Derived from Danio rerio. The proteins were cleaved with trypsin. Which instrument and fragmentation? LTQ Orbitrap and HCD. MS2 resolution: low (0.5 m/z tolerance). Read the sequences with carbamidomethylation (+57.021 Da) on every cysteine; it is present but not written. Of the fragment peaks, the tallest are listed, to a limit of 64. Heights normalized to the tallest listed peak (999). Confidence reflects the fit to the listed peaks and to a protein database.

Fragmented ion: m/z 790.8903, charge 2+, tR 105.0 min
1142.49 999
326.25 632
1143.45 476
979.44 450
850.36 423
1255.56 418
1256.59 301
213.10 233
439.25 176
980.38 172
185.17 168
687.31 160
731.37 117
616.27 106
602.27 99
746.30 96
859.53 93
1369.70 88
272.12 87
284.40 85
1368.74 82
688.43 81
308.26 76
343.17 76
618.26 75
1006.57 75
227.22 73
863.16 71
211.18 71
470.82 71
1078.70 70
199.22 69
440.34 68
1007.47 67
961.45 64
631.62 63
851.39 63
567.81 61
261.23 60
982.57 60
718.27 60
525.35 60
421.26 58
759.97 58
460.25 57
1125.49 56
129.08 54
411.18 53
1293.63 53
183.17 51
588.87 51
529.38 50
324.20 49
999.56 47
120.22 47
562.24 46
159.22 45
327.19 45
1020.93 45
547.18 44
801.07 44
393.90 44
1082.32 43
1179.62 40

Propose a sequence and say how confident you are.
DPLLYEYAGTWPR
Confidence in the match: near certain, 99%

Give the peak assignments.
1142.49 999 [y9]
326.25 632 [b3]
1143.45 476 [y9+i]
979.44 450 [y8]
850.36 423 [y7]
1255.56 418 [y10]
1256.59 301 [y10+i]
213.10 233 [b2]
439.25 176 [b4]
980.38 172 [y8+i]
185.17 168 [a2]
687.31 160 [y6]
731.37 117 [b6]
616.27 106 [y5]
602.27 99 [b5]
746.30 96 [?]
859.53 93 [?]
1369.70 88 [y11+i]
272.12 87 [y2]
284.40 85 [?]
1368.74 82 [y11]
688.43 81 [y6+i]
308.26 76 [b3-18]
343.17 76 [?]
618.26 75 [?]
1006.57 75 [?]
227.22 73 [?]
863.16 71 [?]
211.18 71 [?]
470.82 71 [?]
1078.70 70 [?]
199.22 69 [?]
440.34 68 [b4+i]
1007.47 67 [?]
961.45 64 [y8-18]
631.62 63 [?]
851.39 63 [y7+i]
567.81 61 [?]
261.23 60 [?]
982.57 60 [?]
718.27 60 [?]
525.35 60 [?]
421.26 58 [b4-18]
759.97 58 [?]
460.25 57 [?]
1125.49 56 [y9-17]
129.08 54 [?]
411.18 53 [a4]
1293.63 53 [?]
183.17 51 [?]
588.87 51 [?]
529.38 50 [?]
324.20 49 [?]
999.56 47 [?]
120.22 47 [?]
562.24 46 [?]
159.22 45 [?]
327.19 45 [?]
1020.93 45 [?]
547.18 44 [?]
801.07 44 [?]
393.90 44 [?]
1082.32 43 [?]
1179.62 40 [?]